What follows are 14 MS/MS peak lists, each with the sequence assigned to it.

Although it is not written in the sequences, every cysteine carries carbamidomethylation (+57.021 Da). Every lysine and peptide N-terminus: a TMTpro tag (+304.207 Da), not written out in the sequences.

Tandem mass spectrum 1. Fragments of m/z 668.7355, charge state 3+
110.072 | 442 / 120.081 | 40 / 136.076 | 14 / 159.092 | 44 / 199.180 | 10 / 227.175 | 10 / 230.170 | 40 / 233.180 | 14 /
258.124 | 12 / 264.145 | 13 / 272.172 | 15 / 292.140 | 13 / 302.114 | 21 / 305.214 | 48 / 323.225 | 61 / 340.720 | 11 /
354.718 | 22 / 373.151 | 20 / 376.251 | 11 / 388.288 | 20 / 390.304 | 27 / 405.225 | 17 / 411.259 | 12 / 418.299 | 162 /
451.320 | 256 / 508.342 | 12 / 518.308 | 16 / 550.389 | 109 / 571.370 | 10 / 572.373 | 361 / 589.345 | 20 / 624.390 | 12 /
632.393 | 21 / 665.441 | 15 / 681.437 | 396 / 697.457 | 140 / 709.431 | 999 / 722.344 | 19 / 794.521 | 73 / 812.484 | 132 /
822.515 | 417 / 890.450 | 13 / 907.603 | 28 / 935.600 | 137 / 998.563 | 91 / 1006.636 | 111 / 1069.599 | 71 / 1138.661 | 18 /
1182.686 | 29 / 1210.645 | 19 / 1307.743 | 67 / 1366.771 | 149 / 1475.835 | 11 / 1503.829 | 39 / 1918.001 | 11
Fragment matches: y1 +K (451.32), y2 +V (550.39), y3 +F (697.46), y4 +D (812.48), y5 +W (998.56), y6 +A (1069.60), y7 +L (1182.69), b1 +L (418.30), b3 +PG (572.37), b4 +H (709.43), b5 +L (822.52), b6 +L (935.60), b7 +A (1006.64), b9 +WD (1307.74), y3-NH3^2+ (340.72), a1 (390.30), a4 (681.44), a5 (794.52), a6 (907.60), int LL-CO (199.18), int LL (227.18), int AW (258.12), int PGH (292.14), int WD (302.11), int AWD (373.15), int PGHL (405.23), int PGHLL (518.31), int PGHLLA (589.35), immonium H (110.07), immonium F (120.08), immonium W (159.09), whole tag (305.21)
First choice: LPGHLLAWDFVK
Conf.: almost certain, 99%
Lower-ranked matches: none in contention

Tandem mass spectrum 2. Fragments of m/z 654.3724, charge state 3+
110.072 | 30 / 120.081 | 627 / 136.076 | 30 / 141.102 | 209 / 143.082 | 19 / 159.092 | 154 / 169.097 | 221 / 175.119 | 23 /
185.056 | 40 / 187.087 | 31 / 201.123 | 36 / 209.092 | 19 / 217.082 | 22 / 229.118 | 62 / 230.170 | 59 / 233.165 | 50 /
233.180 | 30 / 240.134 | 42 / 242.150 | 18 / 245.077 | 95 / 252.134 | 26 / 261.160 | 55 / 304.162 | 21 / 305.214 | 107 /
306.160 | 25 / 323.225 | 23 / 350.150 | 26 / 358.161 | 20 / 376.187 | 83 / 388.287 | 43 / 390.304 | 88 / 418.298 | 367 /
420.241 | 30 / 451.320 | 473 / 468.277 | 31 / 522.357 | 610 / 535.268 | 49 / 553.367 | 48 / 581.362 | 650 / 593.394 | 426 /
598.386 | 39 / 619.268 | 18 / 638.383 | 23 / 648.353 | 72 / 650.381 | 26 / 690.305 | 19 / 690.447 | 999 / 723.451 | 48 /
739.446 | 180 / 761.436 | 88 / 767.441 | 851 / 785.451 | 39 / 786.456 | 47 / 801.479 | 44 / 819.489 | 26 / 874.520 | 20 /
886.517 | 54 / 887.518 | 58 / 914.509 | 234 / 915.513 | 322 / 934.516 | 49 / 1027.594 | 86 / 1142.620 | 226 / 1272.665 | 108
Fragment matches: y1 +K (451.32), y2 +A (522.36), y3 +A (593.39), y4 +P (690.45), y5 +E (819.49), y6 +D (934.52), b1 +L (418.30), b2 +Y (581.36), b3 +W (767.44), b4 +F (914.51), b5 +L (1027.59), b6 +D (1142.62), y5-H2O (801.48), a1 (390.30), a2 (553.37), a3 (739.45), a4 (886.52), int PA-CO (141.10), int AA (143.08), int PA (169.10), int LD-CO (201.12), int DE-CO (217.08), int LD (229.12), int FL-CO (233.17), int PAA (240.13), int DE (245.08), int FL (261.16), int YW (350.15), int LDE (358.16), int FLD (376.19), immonium F (120.08), immonium Y (136.08), immonium W (159.09), whole tag (305.21), a4 isotope (887.52)
First choice: LYWFLDEPAAK
Conf.: almost certain, 99%
Lower-ranked matches: none in contention

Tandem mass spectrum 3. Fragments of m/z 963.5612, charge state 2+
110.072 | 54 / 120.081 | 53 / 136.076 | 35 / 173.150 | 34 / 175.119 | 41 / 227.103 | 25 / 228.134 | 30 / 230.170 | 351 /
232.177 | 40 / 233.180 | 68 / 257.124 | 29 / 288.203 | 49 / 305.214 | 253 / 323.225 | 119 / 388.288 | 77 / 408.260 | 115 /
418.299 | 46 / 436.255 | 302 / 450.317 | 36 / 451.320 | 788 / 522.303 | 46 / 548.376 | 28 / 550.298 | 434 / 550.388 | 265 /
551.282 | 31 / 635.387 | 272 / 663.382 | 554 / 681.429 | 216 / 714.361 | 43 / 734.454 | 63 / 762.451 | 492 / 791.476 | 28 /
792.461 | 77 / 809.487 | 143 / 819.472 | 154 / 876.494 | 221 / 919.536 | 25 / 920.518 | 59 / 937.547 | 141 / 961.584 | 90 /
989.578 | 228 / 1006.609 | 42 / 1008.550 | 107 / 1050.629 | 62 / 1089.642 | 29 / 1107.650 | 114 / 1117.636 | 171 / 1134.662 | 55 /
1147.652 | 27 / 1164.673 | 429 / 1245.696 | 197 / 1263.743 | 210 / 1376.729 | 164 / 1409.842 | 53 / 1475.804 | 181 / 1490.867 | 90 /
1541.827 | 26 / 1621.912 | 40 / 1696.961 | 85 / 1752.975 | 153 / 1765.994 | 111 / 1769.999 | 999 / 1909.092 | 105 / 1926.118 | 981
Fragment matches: y1 +K (451.32), y2 +V (550.39), y3 +M (681.43), y4 +Q (809.49), y5 +Q (937.55), y6 +L (1050.63), y7 +G (1107.65), y8 +G (1164.67), y9 +V (1263.74), y11 +NI (1490.87), b1 +M (436.26), b2 +N (550.30), b3 +I (663.38), b4 +V (762.45), b5 +G (819.47), b6 +G (876.49), b7 +L (989.58), b8 +Q (1117.64), b9 +Q (1245.70), b10 +M (1376.73), b11 +V (1475.80), y4-H2O (791.48), y4-NH3 (792.46), y5-NH3 (920.52), y8-NH3 (1147.65), a1 (408.26), a2 (522.30), a3 (635.39), a4 (734.45), a7 (961.58), a8 (1089.64), parent (1926.12), int NI (228.13), int QQ (257.12), whole tag (305.21)
First choice: MNIVGGLQQMVK
Conf.: almost certain, 99%
Lower-ranked matches: none in contention

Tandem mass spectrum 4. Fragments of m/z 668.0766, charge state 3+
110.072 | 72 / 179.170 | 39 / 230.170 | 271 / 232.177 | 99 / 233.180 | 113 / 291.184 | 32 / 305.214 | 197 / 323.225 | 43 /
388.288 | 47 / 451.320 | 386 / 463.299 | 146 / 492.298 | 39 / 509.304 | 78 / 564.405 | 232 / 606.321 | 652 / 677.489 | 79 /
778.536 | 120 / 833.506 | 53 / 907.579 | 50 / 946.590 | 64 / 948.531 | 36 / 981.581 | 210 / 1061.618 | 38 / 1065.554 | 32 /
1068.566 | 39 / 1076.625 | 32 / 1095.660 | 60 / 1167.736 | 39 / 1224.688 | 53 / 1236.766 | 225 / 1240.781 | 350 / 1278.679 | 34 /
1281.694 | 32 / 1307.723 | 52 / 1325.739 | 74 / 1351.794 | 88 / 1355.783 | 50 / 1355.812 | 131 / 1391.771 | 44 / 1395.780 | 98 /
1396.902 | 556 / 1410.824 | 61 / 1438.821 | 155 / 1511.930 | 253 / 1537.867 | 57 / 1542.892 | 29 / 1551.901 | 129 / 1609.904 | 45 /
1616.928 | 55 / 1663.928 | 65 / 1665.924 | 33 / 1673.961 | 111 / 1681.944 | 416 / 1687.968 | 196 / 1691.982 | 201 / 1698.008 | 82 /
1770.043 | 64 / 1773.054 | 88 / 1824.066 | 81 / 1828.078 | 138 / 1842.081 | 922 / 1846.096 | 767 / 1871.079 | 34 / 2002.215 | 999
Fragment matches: y1 +K (451.32), y2 +I (564.41), y3 +I (677.49), y4 +T (778.54), y5 +E (907.58), y7 +GK (1396.90), y8 +D (1511.93), b2 +WD (606.32), b5 +GKE (1224.69), b6 +T (1325.74), b7 +I (1438.82), b8 +I (1551.90), b6-H2O (1307.72), a1 (463.30), a7 (1410.82), parent (2002.22), whole tag (305.21)
First choice: WDGKETIIK
Conf.: almost certain, 99%
Lower-ranked matches: none in contention

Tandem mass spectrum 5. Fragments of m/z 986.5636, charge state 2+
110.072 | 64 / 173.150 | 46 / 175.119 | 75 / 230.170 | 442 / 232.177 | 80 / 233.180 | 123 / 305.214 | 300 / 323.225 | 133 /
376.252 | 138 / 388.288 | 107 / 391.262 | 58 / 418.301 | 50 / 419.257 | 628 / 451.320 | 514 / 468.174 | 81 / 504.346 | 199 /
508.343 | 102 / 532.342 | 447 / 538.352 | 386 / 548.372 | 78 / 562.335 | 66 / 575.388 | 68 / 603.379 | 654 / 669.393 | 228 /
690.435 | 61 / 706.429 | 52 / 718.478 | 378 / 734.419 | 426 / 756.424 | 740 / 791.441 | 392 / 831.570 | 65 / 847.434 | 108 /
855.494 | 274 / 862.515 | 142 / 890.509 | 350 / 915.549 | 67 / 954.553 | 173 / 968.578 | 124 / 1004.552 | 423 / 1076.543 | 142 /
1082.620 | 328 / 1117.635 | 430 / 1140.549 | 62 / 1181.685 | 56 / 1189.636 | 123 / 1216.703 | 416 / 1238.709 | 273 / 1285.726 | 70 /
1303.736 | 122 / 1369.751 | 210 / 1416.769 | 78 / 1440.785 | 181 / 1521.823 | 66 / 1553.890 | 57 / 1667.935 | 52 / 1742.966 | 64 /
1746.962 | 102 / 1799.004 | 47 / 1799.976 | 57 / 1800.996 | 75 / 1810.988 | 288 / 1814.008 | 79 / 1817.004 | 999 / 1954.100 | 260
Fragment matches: y1 +K (451.32), y2 +S (538.35), y3 +M (669.39), y4 +S (756.42), y5 +V (855.49), y6 +L (968.58), y7 +N (1082.62), y8 +V (1181.69), y9 +G (1238.71), y10 +M (1369.75), y11 +A (1440.79), b1 +N (419.26), b2 +I (532.34), b3 +A (603.38), b4 +M (734.42), b5 +G (791.44), b6 +V (890.51), b7 +N (1004.55), b8 +L (1117.64), b9 +V (1216.70), b10 +S (1303.74), b10-H2O (1285.73), b11-H2O (1416.77), a1 (391.26), a2 (504.35), a3 (575.39), a4 (706.43), a6 (862.52), whole tag (305.21)
First choice: NIAMGVNLVSMSK
Conf.: almost certain, 99%
Lower-ranked matches: none in contention

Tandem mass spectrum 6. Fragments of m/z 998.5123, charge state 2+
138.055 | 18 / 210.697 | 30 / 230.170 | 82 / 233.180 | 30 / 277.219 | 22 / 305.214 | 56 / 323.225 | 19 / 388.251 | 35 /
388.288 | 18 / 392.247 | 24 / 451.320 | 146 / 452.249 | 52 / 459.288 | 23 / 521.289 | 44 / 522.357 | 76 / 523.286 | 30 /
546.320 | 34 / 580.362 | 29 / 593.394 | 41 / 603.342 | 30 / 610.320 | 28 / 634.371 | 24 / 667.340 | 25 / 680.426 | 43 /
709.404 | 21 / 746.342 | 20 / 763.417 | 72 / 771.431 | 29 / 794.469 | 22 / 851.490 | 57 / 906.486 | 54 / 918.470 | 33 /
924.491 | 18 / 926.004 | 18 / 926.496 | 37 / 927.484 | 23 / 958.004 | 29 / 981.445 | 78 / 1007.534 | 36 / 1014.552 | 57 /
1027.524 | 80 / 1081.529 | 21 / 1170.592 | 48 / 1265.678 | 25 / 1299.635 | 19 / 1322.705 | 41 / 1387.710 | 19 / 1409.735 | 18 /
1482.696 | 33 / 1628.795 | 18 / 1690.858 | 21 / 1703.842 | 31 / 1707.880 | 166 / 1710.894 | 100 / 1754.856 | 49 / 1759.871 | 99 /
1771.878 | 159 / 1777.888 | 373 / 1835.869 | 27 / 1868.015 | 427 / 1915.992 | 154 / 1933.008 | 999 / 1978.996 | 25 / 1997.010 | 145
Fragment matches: y1 +K (451.32), y2 +A (522.36), y3 +A (593.39), y4 +S (680.43), y5 +N (794.47), y6 +G (851.49), y7 +Y (1014.55), b1 +M(+15.99) (452.25), b2 +A (523.29), b3 +S (610.32), b4 +G (667.34), y10-CH4SO (1265.68), y11-CH4SO (1322.71), y12-CH4SO (1409.74), b2-CH4SO (459.29), b3-CH4SO (546.32), b4-CH4SO (603.34), b6-CH4SO (771.43), b7-CH4SO (918.47), b8-CH4SO (1081.53), whole tag (305.21)
First choice: M(+15.99)ASGPAM(+15.99)YGNSAAK
Conf.: highly likely, 90%
Lower-ranked matches: none in contention

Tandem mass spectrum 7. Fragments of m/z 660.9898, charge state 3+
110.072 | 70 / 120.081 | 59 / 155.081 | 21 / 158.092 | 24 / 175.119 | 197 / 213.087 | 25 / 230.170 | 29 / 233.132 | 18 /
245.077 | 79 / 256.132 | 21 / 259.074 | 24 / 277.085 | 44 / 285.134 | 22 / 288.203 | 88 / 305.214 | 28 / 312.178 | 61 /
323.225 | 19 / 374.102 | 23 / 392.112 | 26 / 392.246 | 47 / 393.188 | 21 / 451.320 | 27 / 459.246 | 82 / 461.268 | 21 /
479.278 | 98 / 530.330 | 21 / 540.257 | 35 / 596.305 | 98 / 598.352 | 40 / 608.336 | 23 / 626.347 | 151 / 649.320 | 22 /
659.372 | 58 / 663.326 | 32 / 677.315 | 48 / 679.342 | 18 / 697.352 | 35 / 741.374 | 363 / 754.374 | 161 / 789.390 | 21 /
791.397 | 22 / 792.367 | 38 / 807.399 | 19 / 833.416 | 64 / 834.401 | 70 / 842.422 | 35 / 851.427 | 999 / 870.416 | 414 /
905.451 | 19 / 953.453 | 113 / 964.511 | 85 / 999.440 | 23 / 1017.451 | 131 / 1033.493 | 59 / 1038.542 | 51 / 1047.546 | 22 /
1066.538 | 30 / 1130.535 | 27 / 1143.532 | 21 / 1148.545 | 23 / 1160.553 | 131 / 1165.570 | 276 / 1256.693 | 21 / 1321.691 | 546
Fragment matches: y1 +R (175.12), y2 +H (312.18), y3 +F (459.25), y4 +H (596.31), y5 +T (697.35), y6 +G (754.37), y7 +P (851.43), y8 +L (964.51), b1 +S (392.25), b2 +S (479.28), b3 +F (626.35), b4 +D (741.37), b5 +E (870.42), b6 +M(+15.99) (1017.45), b7 +L (1130.54), y1-NH3 (158.09), y5-H2O (679.34), y7-H2O (833.42), y7-NH3 (834.40), y9-CH4SO (1047.55), b2-H2O (461.27), b3-H2O (608.34), b6-CH4SO (953.45), b6-H2O (999.44), b7-CH4SO (1066.54), a3 (598.35), a5 (842.42), int PG (155.08), int DE (245.08), int EM(+15.99)-H2O (259.07), int EM(+15.99) (277.09), int HF (285.13), int DEM(+15.99)-H2O (374.10), int DEM(+15.99) (392.11), int PGTH (393.19), int PGTHF (540.26), int PGTHFH (677.32), immonium H (110.07), immonium F (120.08), whole tag (305.21)
First choice: SSFDEM(+15.99)LPGTHFHR
Conf.: almost certain, 99%
Lower-ranked matches: none in contention

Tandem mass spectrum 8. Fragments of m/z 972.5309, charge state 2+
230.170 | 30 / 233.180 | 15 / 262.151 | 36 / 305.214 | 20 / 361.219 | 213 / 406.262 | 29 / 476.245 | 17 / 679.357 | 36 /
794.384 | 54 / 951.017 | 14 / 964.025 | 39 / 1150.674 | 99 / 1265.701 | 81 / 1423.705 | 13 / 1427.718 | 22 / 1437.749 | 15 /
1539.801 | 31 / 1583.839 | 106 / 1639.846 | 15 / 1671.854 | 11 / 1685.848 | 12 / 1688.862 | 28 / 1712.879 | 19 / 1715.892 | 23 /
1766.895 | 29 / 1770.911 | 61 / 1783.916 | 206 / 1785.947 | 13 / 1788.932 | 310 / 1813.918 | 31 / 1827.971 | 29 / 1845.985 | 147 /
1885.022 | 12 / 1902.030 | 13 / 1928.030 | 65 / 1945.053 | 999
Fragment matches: y3 +SRV (361.22), y4 +D (476.25), y7 +IKE (1150.67), y8 +D (1265.70), y10 +GD (1437.75), b1 +T (406.26), b4 +TGD (679.36), b5 +D (794.38), b9 (1583.84), whole tag (305.21)
First choice: TTGDDIKEDSRV
Conf.: almost certain, 99%
Lower-ranked matches: none in contention

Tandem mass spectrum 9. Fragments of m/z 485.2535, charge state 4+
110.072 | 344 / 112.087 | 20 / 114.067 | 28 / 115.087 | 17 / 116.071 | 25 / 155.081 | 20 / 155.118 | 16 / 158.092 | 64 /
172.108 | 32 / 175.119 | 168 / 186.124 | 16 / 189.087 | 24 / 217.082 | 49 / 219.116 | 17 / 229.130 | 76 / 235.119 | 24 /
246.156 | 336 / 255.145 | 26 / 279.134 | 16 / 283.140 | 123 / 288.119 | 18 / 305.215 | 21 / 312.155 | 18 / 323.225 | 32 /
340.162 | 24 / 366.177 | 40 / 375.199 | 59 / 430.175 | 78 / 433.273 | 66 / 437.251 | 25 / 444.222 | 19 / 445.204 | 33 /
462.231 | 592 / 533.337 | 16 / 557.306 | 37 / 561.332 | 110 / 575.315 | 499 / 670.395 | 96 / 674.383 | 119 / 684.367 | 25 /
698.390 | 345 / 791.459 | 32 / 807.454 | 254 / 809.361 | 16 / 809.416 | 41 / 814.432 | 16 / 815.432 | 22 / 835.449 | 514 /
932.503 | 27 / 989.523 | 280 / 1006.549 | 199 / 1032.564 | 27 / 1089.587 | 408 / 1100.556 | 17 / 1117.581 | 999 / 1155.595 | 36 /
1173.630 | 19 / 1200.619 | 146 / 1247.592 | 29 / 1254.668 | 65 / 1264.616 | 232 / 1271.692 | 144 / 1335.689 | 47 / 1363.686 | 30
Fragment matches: y1 +R (175.12), y2 +A (246.16), y3 +E (375.20), y4 +S (462.23), y5 +L (575.32), y6 +V (674.38), b1 +Q (433.27), b2 +Q (561.33), b3 +H (698.39), b4 +H (835.45), b5 +P (932.50), b6 +G (989.52), b7 +Q (1117.58), b8 +M(+15.99) (1264.62), b9 +V (1363.69), y1-NH3 (158.09), y2-NH3 (229.13), y4-H2O (444.22), y4-NH3 (445.20), y5-H2O (557.31), b7-NH3 (1100.56), b8-CH4SO (1200.62), b8-NH3 (1247.59), a2 (533.34), a3 (670.40), a4 (807.45), a7 (1089.59), a9 (1335.69), int PG (155.08), int SE-CO (189.09), int SE (217.08), int HP (235.12), int PGQ (283.14), int SEA (288.12), int PGQM(+15.99) (430.18), immonium H (110.07), immonium R-NH3 (112.09), whole tag (305.22)
First choice: QQHHPGQM(+15.99)VLSEAR
Conf.: almost certain, 99%
Lower-ranked matches: none in contention

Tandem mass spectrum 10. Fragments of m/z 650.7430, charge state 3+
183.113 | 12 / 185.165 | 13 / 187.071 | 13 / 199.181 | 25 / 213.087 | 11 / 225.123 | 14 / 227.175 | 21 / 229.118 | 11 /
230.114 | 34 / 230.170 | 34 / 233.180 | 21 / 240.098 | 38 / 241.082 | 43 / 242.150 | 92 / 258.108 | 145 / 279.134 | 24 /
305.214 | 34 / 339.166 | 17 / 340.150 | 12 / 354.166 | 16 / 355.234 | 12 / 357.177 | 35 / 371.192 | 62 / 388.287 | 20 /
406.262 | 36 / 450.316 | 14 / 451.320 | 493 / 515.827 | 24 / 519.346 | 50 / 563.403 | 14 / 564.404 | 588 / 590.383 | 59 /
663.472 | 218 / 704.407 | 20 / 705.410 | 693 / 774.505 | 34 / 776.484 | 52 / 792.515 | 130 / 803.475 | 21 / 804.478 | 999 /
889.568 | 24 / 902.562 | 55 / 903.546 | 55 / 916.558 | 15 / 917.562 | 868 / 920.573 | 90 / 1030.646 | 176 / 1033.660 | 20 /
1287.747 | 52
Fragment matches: y1 +K (451.32), y2 +I (564.40), y3 +V (663.47), y4 +E (792.52), y5 +Q (920.57), y6 +I (1033.66), b1 +T (406.26), b2 +L (519.35), b3 +A (590.38), b4 +D (705.41), b5 +V (804.48), b6 +L (917.56), b7 +I (1030.65), b9 +QE (1287.75), y4-H2O (774.51), y5-H2O (902.56), y5-NH3 (903.55), a5 (776.48), a6 (889.57), int AD (187.07), int LI-CO (199.18), int LI (227.18), int EV (229.12), int QE-CO (230.11), int QE-H2O (240.10), int IQ (242.15), int QE (258.11), int QEV-H2O (339.17), int LIQ (355.23), int QEV (357.18), int IQE (371.19), whole tag (305.21)
First choice: TLADVLIQEVIK
Conf.: almost certain, 99%
Lower-ranked matches: none in contention

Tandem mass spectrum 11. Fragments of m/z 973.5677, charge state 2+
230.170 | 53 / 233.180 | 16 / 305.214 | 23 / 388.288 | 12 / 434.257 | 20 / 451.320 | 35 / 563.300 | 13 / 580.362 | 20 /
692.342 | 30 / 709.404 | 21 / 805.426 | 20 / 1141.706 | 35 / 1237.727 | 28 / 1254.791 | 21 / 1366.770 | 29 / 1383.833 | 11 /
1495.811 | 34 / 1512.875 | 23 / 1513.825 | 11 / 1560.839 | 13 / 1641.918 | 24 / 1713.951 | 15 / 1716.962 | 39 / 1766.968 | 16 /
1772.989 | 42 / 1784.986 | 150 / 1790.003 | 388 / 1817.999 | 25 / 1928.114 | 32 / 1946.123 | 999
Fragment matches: y1 +K (451.32), y2 +E (580.36), y3 +E (709.40), y4 +K (1141.71), y5 +I (1254.79), y6 +E (1383.83), y7 +E (1512.88), b1 +E (434.26), b2 +E (563.30), b3 +E (692.34), b4 +I (805.43), b5 +K (1237.73), b6 +E (1366.77), b7 +E (1495.81), parent (1946.12), whole tag (305.21)
First choice: EEEIKEEK
Conf.: almost certain, 99%
Lower-ranked matches: none in contention

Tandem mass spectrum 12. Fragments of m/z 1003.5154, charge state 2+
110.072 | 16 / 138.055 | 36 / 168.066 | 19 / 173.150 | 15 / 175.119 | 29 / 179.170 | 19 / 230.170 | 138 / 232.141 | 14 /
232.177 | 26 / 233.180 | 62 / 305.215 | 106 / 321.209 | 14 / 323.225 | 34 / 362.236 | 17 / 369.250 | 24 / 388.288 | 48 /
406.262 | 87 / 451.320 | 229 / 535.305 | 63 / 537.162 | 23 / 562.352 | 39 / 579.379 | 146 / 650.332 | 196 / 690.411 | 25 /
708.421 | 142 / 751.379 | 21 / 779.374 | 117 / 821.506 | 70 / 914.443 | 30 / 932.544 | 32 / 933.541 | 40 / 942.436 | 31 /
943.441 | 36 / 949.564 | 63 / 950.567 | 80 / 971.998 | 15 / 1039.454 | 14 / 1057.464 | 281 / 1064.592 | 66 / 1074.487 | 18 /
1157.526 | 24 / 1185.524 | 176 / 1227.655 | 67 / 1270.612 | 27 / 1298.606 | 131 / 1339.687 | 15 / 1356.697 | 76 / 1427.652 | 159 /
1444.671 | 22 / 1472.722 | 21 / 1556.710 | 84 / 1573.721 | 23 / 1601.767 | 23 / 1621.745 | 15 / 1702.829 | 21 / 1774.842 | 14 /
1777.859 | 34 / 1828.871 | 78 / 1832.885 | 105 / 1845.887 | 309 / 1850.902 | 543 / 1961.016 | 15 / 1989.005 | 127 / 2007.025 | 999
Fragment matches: y1 +K (451.32), y2 +Q (579.38), y3 +E (708.42), y4 +L (821.51), y5 +Q (949.56), y6 +D (1064.59), y7 +Y (1227.66), y8 +E (1356.70), b1 +T (406.26), b2 +E (535.31), b3 +D (650.33), b4 +E (779.37), b5 +Y (942.44), b6 +D (1057.46), b7 +Q (1185.52), b8 +L (1298.61), b9 +E (1427.65), y2-NH3 (562.35), y3-H2O (690.41), y5-NH3 (932.54), b6-H2O (1039.45), a4 (751.38), a5 (914.44), a7 (1157.53), a8 (1270.61), whole tag (305.22), b5 isotope (943.44)
First choice: TEDEYDQLEQK
Conf.: almost certain, 99%
Lower-ranked matches: none in contention

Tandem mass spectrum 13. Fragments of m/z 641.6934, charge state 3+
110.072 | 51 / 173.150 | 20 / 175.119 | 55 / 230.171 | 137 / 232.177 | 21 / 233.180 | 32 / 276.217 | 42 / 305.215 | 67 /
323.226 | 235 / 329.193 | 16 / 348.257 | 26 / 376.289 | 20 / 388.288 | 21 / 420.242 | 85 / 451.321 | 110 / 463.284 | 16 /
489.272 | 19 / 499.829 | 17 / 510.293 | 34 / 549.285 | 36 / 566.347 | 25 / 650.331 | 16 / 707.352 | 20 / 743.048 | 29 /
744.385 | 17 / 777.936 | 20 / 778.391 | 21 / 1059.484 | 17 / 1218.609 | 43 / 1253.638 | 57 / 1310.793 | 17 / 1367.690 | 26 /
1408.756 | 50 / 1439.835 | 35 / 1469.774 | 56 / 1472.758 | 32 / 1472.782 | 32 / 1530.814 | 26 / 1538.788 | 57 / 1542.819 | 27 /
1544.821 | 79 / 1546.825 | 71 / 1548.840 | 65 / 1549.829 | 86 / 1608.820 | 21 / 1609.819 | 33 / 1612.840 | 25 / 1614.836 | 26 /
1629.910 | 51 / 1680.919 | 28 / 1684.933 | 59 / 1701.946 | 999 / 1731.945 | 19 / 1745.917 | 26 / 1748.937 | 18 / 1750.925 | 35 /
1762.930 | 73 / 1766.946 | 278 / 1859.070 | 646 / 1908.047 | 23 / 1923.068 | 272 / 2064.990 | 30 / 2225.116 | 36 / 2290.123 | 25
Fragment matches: y1 +K (451.32), y2 +D (566.35), y3^2+ +K (499.83), b1 +D (420.24), b2 +E (549.29), b3 +T (650.33), b4 +G (707.35), b5 +A (778.39), b8 +M(+15.99)KD (1472.76), y7-CH4SO (1310.79), y8-CH4SO (1439.84), b8-CH4SO (1408.76), parent (1923.07), whole tag (305.22)
First choice: DETGAM(+15.99)KDK
Conf.: highly likely, 90%
Lower-ranked matches: none in contention

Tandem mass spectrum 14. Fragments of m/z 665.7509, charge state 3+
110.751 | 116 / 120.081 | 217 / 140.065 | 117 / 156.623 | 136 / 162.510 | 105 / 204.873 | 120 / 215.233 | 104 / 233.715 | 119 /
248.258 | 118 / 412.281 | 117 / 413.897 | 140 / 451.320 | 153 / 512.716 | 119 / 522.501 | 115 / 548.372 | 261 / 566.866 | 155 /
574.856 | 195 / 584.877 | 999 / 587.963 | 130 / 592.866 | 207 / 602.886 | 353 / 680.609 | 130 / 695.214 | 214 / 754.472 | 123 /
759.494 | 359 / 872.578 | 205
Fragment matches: y1 +K (451.32), y2 +P (548.37), b4 (759.49), b5 +L (872.58), immonium F (120.08)
First choice: LIVELVEFISPK
Conf.: highly likely, 90%
Lower-ranked matches: none in contention

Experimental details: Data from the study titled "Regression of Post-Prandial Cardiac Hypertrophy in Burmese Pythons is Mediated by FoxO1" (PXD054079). Species: Python bivittatus. Proteins were subjected to digestion with trypsin. The experiment used Q Exactive HF-X as its mass spectrometer. Fragment peaks have been charge-reduced to 1+ wherever their charge could be determined.